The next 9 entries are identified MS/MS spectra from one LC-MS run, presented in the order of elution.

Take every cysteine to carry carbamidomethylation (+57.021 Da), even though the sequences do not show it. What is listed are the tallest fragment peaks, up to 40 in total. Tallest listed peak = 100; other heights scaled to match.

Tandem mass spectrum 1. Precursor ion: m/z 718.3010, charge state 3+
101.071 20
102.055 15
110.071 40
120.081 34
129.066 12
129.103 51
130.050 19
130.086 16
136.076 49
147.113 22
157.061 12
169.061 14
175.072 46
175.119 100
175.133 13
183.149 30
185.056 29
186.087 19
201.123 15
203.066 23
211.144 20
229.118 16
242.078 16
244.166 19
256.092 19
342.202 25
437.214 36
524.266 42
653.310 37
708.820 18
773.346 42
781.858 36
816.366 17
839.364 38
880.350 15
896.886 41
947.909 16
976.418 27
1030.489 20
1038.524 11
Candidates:
  DSGTDDQEEEPLERDFDR (prob. 0.90)
Marked peaks: 175.119 y1+, 175.072 a2+, 524.266 y8++, 773.346 y12-NH3++, 896.886 y14++, 839.364 y13++, 653.310 y10++, 781.858 y12++, 437.214 y3+, 120.081 Imm-F, 183.149 internal PL-CO, 185.056 b2-H2O+, 203.066 b2+, 1030.489 y8-NH3+, 101.071 Imm-Q, 211.144 internal PL, 708.820 y11-H2O++, 242.078 b3-H2O+, 102.055 Imm-E

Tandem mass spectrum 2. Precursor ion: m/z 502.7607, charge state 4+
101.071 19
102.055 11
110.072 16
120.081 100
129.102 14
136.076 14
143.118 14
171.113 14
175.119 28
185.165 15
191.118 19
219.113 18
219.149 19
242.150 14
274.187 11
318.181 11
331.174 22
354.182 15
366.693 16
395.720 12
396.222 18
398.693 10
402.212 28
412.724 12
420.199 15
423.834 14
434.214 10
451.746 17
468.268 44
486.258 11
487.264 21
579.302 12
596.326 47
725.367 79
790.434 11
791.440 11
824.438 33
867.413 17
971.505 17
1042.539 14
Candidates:
  M(+15.99)AQHLQAAVAFVEQGHVR (prob. 0.99)
Marked peaks: 120.081 Imm-F, 725.367 y6+, 596.326 y5+, 468.268 y4+, 824.438 y7+, 175.119 y1+, 101.071 Imm-Q, 191.118 internal AF-CO, 219.113 internal AF, 971.505 y8+, 867.413 b8+, 110.072 Imm-H, 354.182 y6-H2O++, 420.199 b4-CH4SO+, 1042.539 y9+, 171.113 internal AV, 242.150 internal LQ, 143.118 internal AV-CO, 579.302 y5-NH3+, 412.724 y7++, 102.055 Imm-E, 274.187 y2+, 486.258 y8++, 318.181 internal VAF, 398.693 b7++, 434.214 b8++

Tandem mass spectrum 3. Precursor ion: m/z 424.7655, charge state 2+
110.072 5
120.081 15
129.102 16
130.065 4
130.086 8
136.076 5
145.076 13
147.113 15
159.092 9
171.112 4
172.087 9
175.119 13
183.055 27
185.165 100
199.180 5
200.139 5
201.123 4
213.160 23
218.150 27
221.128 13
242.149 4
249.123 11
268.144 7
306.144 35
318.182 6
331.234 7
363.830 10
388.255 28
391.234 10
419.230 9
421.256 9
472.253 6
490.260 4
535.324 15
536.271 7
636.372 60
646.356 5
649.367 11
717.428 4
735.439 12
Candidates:
  LVTFGLAK (prob. 0.99)
Marked peaks: 185.165 a2+, 636.372 y6+, 306.144 internal TFG, 388.255 y4+, 218.150 y2+, 213.160 b2+, 129.102 y1-H2O+, 120.081 Imm-F, 535.324 y5+, 147.113 y1+, 221.128 internal TF-CO, 735.439 y7+, 249.123 internal TF, 419.230 internal TFGL, 130.086 y1-NH3+, 331.234 y3+, 318.182 internal FGL, 200.139 y2-H2O+, 242.149 internal GLA, 717.428 y7-H2O+, 171.112 internal GL, 201.123 y2-NH3+

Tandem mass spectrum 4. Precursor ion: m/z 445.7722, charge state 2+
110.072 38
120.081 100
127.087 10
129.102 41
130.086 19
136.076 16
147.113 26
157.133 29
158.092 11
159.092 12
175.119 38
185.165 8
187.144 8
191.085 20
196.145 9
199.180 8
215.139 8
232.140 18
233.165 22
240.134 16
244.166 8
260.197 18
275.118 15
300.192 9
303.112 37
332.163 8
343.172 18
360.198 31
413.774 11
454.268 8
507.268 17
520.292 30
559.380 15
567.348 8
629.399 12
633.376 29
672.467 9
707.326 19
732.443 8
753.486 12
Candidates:
  M(+15.99)ALSVLLK (prob. 0.90)
Marked peaks: 129.102 y1-H2O+, 147.113 y1+, 191.085 a2+, 130.086 y1-NH3+, 260.197 y2+, 559.380 y5+, 413.774 parent-CH4SO++, 672.467 y6+, 454.268 b5-CH4SO+, 567.348 b6-CH4SO+, 332.163 b3+

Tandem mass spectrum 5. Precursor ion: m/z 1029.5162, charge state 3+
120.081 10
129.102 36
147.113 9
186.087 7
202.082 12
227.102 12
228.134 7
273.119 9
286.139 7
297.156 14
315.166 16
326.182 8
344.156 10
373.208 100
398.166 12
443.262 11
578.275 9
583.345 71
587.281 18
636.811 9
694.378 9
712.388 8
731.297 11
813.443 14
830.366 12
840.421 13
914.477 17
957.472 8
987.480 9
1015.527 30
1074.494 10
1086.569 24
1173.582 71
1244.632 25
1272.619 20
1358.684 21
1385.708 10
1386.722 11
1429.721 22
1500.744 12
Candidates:
  VGGTKPAGGDFGEVLNSAANASATTTEPLPEK (prob. 0.99)
Marked peaks: 373.208 y3+, 583.345 y5+, 1173.582 y11+, 129.102 a2+, 1015.527 y9+, 1244.632 y12+, 1086.569 y10+, 1429.721 y14+, 1358.684 y13+, 1272.619 b14+, 587.281 b13++, 914.477 y8+, 315.166 b4+, 813.443 y7+, 297.156 b4-H2O+, 840.421 b10+, 202.082 internal NS, 1500.744 y15+, 398.166 internal PAGGD, 227.102 internal EP, 443.262 b5+, 1386.722 b15+ M+1, 1385.708 b15+, 120.081 Imm-F, 344.156 internal NSAA, 578.275 b13-H2O++, 147.113 y1+, 694.378 y6-H2O+, 273.119 internal NSA, 636.811 b14++, 987.480 b11+, 326.182 b8-NH3++, 712.388 y6+, 957.472 b21++, 286.139 internal GEV, 228.134 internal LN, 186.087 internal AN

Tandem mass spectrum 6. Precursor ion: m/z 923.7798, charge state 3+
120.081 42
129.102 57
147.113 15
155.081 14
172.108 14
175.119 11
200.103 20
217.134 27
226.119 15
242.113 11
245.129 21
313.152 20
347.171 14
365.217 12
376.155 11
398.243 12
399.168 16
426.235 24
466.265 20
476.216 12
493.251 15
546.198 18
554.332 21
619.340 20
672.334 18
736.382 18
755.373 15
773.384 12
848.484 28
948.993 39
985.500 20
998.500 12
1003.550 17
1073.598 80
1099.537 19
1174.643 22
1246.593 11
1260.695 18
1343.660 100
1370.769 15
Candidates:
  QAFSM(+15.99)YEPGSALKPFGGPPGDELTTR (prob. 0.90)
Marked peaks: 1343.660 y13+, 120.081 Imm-F, 948.993 y19++, 426.235 internal PGSAL, 554.332 internal PGSALK, 200.103 b2+, 619.340 y5+, 985.500 y9+, 313.152 internal PGSA, 1099.537 y11+, 672.334 y13++, 736.382 y14++, 493.251 y9++, 172.108 a2+, 155.081 internal PG, 347.171 b3+, 773.384 y7-H2O+, 242.113 internal PGS, 175.119 y1+
Probable second peptide in the scan: FPSSGPVTPQPTALTFAK (2+), giving 147.113 y1+, 245.129 b2+, 365.217 y3+, 466.265 y4+, 476.216 b5+, 848.484 y8+, 998.500 b10+, 1073.598 y10+, 1174.643 y11+, 1370.769 y13+

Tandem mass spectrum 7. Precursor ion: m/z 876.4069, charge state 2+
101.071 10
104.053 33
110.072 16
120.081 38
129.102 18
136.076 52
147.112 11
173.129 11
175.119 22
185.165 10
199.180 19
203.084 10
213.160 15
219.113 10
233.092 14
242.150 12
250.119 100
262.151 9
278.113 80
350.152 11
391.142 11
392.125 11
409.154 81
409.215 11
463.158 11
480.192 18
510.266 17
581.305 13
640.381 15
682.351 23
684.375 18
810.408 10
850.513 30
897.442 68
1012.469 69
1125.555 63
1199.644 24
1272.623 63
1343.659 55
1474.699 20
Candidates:
  NYMAFLDSQTATFSR (prob. 0.99)
Marked peaks: 250.119 a2+, 409.154 b3+, 278.113 b2+, 1012.469 y9+, 897.442 y8+, 1272.623 y11+, 1125.555 y10+, 1343.659 y12+, 136.076 Imm-Y, 120.081 Imm-F, 104.053 Imm-M, 682.351 y6+, 175.119 y1+, 1474.699 y13+, 480.192 b4+, 510.266 y4+, 581.305 y5+, 392.125 b3-NH3+, 350.152 internal MAF, 409.215 y3+, 391.142 b3-H2O+, 101.071 Imm-Q, 203.084 internal MA, 810.408 y7+, 219.113 internal AF, 262.151 y2+

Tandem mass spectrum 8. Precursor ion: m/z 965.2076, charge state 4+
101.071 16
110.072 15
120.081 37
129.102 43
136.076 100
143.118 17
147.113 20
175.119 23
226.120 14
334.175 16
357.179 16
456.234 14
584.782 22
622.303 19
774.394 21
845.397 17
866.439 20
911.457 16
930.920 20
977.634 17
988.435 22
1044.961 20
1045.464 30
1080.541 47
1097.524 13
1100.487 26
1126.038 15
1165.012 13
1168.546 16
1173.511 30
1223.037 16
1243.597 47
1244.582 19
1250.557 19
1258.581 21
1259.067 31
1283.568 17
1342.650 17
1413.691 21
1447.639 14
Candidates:
  KNIFESFVDYVAVEQLDGDNKYDAGEHGLQEAEK (prob. 0.90)
Marked peaks: 136.076 Imm-Y, 1080.541 b9+, 1243.597 b10+, 129.102 y1-H2O+, 120.081 Imm-F, 1173.511 y21++, 1045.464 y19++ M+1, 1100.487 y20-NH3++, 584.782 y11++, 988.435 y18++, 1258.581 y23++, 774.394 y7+, 1413.691 b12+, 930.920 y17++, 1044.961 y19++, 147.113 y1+, 866.439 b7+, 622.303 b10++, 1283.568 y12+, 1342.650 b11+, 357.179 internal VEQ, 911.457 y8+, 1168.546 y11+, 101.071 Imm-Q, 334.175 internal SFV, 110.072 Imm-H, 456.234 y8++, 226.120 b2-NH3+, 1097.524 y10+, 1165.012 y21-NH3++

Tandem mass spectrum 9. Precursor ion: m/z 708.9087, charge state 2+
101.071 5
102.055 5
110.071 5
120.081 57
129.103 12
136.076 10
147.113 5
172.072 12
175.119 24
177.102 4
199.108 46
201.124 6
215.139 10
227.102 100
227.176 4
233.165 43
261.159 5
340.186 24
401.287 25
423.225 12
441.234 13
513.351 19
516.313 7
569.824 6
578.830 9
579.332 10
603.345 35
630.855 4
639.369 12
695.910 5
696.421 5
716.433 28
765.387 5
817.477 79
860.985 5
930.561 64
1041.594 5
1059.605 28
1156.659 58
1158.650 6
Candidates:
  FIPEITISDILR (prob. 0.99)
Marked peaks: 227.102 internal PE, 817.477 y7+, 930.561 y8+, 1156.659 y10+, 120.081 Imm-F, 199.108 internal PE-CO, 233.165 a2+, 603.345 y5+, 1059.605 y9+, 716.433 y6+, 401.287 y3+, 340.186 internal IPE, 175.119 y1+, 441.234 internal PEIT, 579.332 y10++ M+1, 215.139 internal IT, 578.830 y10++, 516.313 y4+, 569.824 y10-H2O++, 201.124 internal IS, 1041.594 y9-H2O+, 102.055 Imm-E, 261.159 b2+, 227.176 internal IL

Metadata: Organism: Homo sapiens. VCaP cells lysed in 5% SDS, trypsin digestion (S-trap), high-pH reverse phase fractionation into 6 fractions, 2 h nanoLC-MS/MS on Q Exactive Plus, label-free quantification with MaxQuant. Recorded for this sample: strain: VCaP; material: prostate cancer cell line. The proteins had been digested by trypsin. How were the spectra acquired? On Q Exactive Plus, using HCD.